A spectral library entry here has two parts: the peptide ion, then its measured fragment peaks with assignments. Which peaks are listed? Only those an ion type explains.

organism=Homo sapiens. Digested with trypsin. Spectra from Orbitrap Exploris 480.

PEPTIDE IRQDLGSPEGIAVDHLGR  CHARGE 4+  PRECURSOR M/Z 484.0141
[
143.118   37 internal LG-CO;
145.061   9 internal GS;
157.097   9 internal SP-CO;
157.134   5 internal IA-CO;
171.113   16 internal LG;
175.119   21 y1;
185.093   7 internal SP;
185.129   5 internal IA;
187.072   12 internal EG;
199.108   40 internal PE-CO;
227.102   38 internal PE;
232.140   23 y2;
241.646   25 y4++;
253.166   13 b2-NH3;
257.143   18 b4++;
270.194   7 b2;
282.144   6 internal EGI-H2O;
284.124   31 internal PEG;
299.160   12 y5++;
300.156   7 internal EGI;
328.198   10 y3-NH3;
342.196   6 b6++;
345.224   27 y3;
348.692   11 y6++;
376.707   6 b7-H2O++;
384.212   38 y7++;
388.544   100 y11+++;
400.194   7 internal RQD;
425.235   6 b8-H2O++;
440.753   8 y8++;
469.265   47 y9++;
479.510   8 precursor-H2O++++;
479.759   8 precursor-NH3++++;
482.284   61 y4;
496.255   6 b4-NH3;
513.279   93 b4;
518.267   5 b10-H2O++;
524.782   30 y10-H2O++;
533.786   31 y10++;
573.312   4 y11-H2O++;
582.313   45 y11++;
597.312   60 y5;
626.362   26 b5;
645.333   5 y13-H2O++;
683.384   71 b6;
696.378   39 y6;
742.424   32 a7;
752.407   33 b7-H2O;
767.418   80 y7;
770.417   52 b7;
880.502   6 y8;
937.523   37 y9;
1066.562   16 y10
]
Chance of being right: 99%

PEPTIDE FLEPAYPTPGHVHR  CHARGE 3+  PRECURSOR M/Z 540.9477
[
120.081   100 immonium F;
136.076   54 immonium Y;
141.102   43 internal PA-CO;
169.098   62 internal PA;
171.112   11 internal PT-CO;
175.119   14 y1;
199.109   9 internal PT;
233.165   87 a2;
261.160   47 b2;
332.161   15 internal PAY;
351.695   30 y6++;
450.742   17 y8++;
532.276   14 y9++;
532.781   19 y9++ 13C;
616.323   13 y11++;
702.385   43 y6;
803.431   13 y7;
900.478   93 y8
]
Chance of being right: 99%